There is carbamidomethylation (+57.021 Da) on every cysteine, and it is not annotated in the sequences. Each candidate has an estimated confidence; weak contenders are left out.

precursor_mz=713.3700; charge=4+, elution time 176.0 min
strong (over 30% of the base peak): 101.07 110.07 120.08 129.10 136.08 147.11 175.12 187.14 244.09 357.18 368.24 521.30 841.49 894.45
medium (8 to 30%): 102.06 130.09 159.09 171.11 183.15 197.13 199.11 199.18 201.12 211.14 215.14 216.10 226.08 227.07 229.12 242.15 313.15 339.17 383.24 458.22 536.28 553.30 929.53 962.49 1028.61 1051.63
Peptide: QDIITLQDPTNLDKFNVSNFYHVK as its M+1 isotope
Confidence in the match: 60%
Precursor neutral mass: 2849.451 Da (M+1 peak)
Explained peaks: 101.07 is a1, 110.07 is imm(H), 120.08 is imm(F), 129.10 is y1-H2O, 130.09 is y1-NH3, 136.08 is imm(Y), 147.11 is y1, 171.11 is PT-CO internal, 187.14 is IT-CO internal, 197.13 is IT-H2O internal, 199.11 is PT internal, 201.12 is DI-CO internal, 215.14 is IT internal, 216.10 is a2, 226.08 is b2-H2O, 227.07 is b2-NH3, 229.12 is DI internal, 242.15 is LQ internal, 244.09 is b2, 313.15 is PTN internal, 339.17 is b3-H2O, 357.18 is b3, 383.24 is y3, 458.22 is TLQD internal, 553.30 is b5-H2O, 894.45 is y7

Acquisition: Sampled organism(s): Homo sapiens. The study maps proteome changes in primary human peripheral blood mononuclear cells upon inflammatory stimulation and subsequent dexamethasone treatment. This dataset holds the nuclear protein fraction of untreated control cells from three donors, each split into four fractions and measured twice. Sample details: material: peripheral blood mononuclear cells; treatment: untreated control; extract: nuclear proteins; method: Q Exactive LC-MS/MS. Proteolytic enzyme: trypsin. Tandem mass spectra were obtained by HCD.